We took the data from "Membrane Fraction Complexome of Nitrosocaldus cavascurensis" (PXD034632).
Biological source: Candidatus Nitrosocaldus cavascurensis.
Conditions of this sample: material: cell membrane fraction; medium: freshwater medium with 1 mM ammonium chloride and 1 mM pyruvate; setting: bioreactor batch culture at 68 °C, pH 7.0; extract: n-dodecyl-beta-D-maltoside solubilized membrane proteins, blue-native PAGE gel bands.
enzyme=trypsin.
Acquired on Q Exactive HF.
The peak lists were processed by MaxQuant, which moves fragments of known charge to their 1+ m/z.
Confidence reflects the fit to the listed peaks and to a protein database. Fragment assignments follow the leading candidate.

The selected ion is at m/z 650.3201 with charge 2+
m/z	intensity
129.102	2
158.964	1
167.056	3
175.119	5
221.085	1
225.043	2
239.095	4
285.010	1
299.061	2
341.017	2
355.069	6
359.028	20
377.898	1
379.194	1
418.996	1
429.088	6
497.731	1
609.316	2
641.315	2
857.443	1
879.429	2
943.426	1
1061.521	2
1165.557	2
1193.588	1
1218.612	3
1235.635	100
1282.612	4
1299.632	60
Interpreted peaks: nothing assigned
Interpretation: no reliable match